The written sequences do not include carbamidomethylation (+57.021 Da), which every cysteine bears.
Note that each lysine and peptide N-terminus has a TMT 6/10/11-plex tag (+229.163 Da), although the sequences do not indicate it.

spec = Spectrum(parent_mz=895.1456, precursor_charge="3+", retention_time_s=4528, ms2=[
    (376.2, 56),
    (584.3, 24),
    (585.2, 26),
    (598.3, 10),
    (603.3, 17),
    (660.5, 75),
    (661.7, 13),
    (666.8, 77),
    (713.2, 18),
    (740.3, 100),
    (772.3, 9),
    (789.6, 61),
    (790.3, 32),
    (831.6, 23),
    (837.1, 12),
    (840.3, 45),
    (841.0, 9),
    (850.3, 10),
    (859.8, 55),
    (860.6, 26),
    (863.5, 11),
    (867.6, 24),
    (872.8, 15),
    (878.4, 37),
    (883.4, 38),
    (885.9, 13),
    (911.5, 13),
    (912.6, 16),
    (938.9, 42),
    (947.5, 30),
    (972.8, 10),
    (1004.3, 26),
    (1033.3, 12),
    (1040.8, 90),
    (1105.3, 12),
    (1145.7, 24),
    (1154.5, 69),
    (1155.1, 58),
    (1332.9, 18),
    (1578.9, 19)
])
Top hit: AIAIDPTEEYFVTGSAEGNIK, probability 0.99
PTMs: only the fixed ones
Molecular formula: C115[13C]8H193N25[15N]2O39
Monoisotopic mass: 2682.4158 Da
From protein: DmX-like protein 1 (Dmxl1, Q6PNC0)
Residues: 2919-2939
Species: Mus musculus
Order taken from the database: A1-I4, D5-T7, E8-Y10, G18-I20
Ion assignments: 376.2 (y1) | 660.5 (y4) | 789.6 (y5) | 947.5 (y7) | 598.3 (b4) | 911.5 (b7) | 1332.9 (b10) | 666.8 (b10++) | 740.3 (b11++) | 1578.9 (b12) | 840.3 (b13++) | 912.6 (b15++) | 1154.5 (b20++) | 831.6 (b13-H2O++) | 938.9 (b16-H2O++) | 1145.7 (b20-H2O++) | 603.3 (y3 or y10++) | 1040.8 (b8 or b18++)

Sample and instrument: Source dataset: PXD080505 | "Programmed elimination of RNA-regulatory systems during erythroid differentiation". The study covers Homo sapiens and Mus musculus. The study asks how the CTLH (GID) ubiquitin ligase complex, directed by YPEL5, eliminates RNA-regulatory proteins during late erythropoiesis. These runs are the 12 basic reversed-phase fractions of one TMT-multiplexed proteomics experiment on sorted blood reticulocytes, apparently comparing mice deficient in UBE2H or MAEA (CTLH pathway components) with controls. Digestion was done with trypsin. Fragmented using CID. Low-resolution MS/MS; allow 0.5 m/z on fragment masses.